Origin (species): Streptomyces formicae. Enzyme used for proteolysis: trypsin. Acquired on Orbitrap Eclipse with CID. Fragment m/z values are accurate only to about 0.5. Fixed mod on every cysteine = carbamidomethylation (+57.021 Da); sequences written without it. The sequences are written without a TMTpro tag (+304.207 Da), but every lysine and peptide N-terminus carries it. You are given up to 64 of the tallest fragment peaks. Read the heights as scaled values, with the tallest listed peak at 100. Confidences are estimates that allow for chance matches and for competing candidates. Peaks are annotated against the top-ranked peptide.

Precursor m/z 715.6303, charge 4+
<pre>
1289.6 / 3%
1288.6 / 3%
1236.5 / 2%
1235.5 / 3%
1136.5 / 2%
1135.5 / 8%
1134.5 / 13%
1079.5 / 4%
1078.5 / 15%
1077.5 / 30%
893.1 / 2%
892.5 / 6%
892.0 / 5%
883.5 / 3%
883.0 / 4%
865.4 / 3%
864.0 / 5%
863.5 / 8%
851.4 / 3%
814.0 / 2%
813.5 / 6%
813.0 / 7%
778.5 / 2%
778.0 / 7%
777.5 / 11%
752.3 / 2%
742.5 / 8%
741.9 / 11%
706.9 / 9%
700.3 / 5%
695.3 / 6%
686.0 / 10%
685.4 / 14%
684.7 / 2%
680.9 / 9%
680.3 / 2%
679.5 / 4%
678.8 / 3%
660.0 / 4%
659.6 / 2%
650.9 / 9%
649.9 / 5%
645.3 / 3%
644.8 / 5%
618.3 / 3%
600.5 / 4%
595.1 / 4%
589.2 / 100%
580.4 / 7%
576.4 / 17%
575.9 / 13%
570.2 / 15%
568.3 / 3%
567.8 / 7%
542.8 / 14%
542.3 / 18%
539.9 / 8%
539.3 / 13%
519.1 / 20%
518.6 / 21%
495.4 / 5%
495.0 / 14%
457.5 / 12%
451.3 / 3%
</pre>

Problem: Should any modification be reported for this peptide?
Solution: No reportable modification.

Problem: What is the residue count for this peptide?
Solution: Length: 21 residues.

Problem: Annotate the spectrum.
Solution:
451.3 y3
580.4 y4
695.3 y5
865.4 y7
1077.5 y9
539.3 y9 2+
1134.5 y10
567.8 y10 2+
1235.5 y11
618.3 y11 2+
685.4 b7 2+
741.9 b8 2+
777.5 b9 2+
813.0 b10 2+
863.5 b11 2+
892.0 b12 2+
1078.5 y9 iso1
1135.5 y10 iso1
1236.5 y11 iso1

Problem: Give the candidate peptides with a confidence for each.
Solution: KEGFEVAIAATGPDGLDEFER, 99%

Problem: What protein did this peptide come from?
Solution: Sensory transduction protein RegX3 (KY5_3736c, A0A291QBA7), residues 23 to 43.

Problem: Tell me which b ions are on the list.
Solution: b7, b8, b9, b10, b11 and b12.

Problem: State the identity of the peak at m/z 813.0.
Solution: The peak at m/z 813.0 is the ion b10 2+, which here means the first 10 residues (KEGFEVAIAA), charge 2+.

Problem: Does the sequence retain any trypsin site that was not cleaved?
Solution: 1, after K1.